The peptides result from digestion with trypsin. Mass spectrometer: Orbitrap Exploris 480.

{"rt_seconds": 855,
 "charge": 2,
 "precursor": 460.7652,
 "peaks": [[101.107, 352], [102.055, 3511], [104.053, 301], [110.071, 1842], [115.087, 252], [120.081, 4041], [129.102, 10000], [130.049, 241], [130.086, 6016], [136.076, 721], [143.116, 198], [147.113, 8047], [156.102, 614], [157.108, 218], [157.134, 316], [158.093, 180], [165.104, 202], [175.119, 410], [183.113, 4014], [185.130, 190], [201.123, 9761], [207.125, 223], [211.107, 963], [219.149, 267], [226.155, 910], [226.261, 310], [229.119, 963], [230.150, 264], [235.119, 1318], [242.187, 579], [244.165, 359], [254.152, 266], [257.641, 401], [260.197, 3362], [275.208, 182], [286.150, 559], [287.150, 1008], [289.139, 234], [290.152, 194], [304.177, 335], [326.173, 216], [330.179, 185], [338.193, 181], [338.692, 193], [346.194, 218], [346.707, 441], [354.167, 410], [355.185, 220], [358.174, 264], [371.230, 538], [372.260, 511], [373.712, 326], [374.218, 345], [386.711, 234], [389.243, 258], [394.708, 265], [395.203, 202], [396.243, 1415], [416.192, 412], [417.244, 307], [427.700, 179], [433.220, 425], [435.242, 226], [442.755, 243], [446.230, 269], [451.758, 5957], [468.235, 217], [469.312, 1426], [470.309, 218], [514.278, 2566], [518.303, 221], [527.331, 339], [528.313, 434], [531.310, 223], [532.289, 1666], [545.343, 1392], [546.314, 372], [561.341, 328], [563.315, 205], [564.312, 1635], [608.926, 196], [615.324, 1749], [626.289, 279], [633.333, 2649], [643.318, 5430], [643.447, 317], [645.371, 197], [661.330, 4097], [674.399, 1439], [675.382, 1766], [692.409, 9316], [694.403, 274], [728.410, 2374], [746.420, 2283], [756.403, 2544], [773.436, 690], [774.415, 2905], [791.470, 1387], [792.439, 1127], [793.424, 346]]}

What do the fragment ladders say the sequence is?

Charge 2+ and m/z 460.7652 put the neutral mass of the precursor at 919.516 Da.

From the C-terminus, the y series, with water plus one proton (19.018) as its origin:
y1 147.113: +128.095 = K
y2 260.197: +113.084 = L/I
y3 389.243: +129.046 = E
y4 545.343: +156.100 = R
y5 692.409: +147.066 = F
y6 791.470: +99.061 = V
MH+ - last y ion: 129.05 = E

The b ladder begins at 1.007 (a proton) and is read from the N-terminus:
b2 229.119: +228.112 = a gap that could be D + L/I, or E + V, or M + P
b4 532.289: +303.170 = a gap that could be F + R
b5 661.330: +129.041 = E
b6 774.415: +113.085 = L/I
Going from the last b ion to the whole peptide (MH+ minus water): 128.10 = K

Assigned peptide EVFRELK, theoretical mass 919.513 Da. The steps do not tell L from I, so the letters chosen there are not shown by the ladders.

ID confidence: 99%
Ion assignments: 101.107 (immonium K), 102.055 (a1), 120.081 (immonium F), 129.102 (y1-H2O), 130.086 (y1-NH3), 147.113 (y1), 201.123 (a2), 211.107 (b2-H2O), 229.119 (b2), 242.187 (y2-H2O), 257.641 (b4-H2O++), 260.197 (y2), 286.150 (int(RE)), 304.177 (int(FR)), 338.193 (y5-NH3++), 346.707 (y5++), 358.174 (b3-H2O), 371.230 (y3-H2O), 389.243 (y3), 396.243 (y6++), 433.220 (int(FRE)), 451.758 (prec-H2O++), 514.278 (b4-H2O), 527.331 (y4-H2O), 528.313 (y4-NH3), 532.289 (b4), 545.343 (y4), 633.333 (a5), 643.318 (b5-H2O), 661.330 (b5), 674.399 (y5-H2O), 675.382 (y5-NH3), 692.409 (y5), 746.420 (a6), 756.403 (b6-H2O), 774.415 (b6), 791.470 (y6)